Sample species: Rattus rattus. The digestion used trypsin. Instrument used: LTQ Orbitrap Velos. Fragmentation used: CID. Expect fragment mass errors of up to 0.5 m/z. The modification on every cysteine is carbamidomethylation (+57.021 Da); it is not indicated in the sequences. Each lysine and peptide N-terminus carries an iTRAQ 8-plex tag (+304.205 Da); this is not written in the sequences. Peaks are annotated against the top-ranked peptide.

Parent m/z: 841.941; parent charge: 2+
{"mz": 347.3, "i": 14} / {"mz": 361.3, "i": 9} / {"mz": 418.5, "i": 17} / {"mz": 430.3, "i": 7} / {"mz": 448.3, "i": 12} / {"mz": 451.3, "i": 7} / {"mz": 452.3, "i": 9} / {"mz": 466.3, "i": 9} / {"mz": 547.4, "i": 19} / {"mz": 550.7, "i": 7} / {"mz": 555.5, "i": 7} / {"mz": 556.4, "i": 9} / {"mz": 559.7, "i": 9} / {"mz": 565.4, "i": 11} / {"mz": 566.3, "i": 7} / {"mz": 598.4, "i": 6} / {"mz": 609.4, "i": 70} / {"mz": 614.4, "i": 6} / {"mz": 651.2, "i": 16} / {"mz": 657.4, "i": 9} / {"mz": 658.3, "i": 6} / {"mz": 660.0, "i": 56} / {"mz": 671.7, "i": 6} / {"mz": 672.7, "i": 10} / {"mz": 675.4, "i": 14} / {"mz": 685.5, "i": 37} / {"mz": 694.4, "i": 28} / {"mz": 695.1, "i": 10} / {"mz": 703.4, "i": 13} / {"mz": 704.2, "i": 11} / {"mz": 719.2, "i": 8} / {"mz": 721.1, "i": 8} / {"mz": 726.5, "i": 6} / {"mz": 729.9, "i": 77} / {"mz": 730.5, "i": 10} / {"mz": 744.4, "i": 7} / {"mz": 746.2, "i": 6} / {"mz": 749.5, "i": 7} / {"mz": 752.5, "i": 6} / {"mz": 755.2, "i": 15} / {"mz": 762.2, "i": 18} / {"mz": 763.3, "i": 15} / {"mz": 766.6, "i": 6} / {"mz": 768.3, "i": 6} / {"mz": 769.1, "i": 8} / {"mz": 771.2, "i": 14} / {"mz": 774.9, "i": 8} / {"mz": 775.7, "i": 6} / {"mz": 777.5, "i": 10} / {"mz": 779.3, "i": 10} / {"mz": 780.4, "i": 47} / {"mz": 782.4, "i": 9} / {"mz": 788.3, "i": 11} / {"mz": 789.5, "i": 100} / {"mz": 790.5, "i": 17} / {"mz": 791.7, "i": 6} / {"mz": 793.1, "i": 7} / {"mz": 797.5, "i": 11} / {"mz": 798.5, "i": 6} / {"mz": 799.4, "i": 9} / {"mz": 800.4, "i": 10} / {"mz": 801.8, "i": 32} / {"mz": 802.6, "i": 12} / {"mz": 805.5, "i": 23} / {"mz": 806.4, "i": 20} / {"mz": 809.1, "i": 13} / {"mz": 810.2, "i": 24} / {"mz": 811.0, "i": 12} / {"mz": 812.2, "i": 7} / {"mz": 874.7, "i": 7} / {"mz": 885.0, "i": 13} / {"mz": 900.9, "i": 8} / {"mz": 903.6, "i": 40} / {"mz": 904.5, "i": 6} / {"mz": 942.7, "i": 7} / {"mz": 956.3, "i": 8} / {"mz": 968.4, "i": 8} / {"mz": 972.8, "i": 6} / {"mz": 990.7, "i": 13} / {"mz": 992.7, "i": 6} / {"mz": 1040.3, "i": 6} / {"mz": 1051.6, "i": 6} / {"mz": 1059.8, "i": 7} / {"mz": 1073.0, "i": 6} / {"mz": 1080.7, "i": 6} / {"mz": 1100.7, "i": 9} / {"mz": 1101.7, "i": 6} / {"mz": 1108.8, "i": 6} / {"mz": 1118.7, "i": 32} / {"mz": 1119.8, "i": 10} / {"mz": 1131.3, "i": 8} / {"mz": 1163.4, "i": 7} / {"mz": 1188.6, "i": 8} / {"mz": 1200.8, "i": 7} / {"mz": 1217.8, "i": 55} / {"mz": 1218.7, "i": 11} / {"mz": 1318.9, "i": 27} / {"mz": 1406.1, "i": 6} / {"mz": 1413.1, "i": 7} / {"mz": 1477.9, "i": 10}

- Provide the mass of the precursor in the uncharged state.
  1681.867 Da, obtained as 2 × (m/z − 1.00728).

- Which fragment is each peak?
  418.5 -> b1 | 448.3 -> y5-H2O | 466.3 -> y5 | 547.4 -> b2 | 565.4 -> y6 | 657.4 -> b3-H2O | 675.4 -> b3 | 780.4 -> y8 | 903.6 -> b5 | 904.5 -> b5 M+1 | 990.7 -> b6 | 1100.7 -> b7-H2O | 1118.7 -> b7 | 1119.8 -> b7 M+1 | 1200.8 -> b8-NH3 | 1217.8 -> b8 | 1218.7 -> b8 M+1 | 1318.9 -> b9

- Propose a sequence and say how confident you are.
  LEQDISQVTSATS - high, 99%

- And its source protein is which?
  UPF0449 protein C19orf25 homolog (Q6AY72, Rattus norvegicus), residues 97 to 109.

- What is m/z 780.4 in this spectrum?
  At m/z 780.4: y8, corresponding to the last 8 residues (SQVTSATS), charge 1+.

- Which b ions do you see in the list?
  b1, b2, b3, b5, b6, b7, b8 and b9.

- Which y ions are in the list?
  y5, y6 and y8.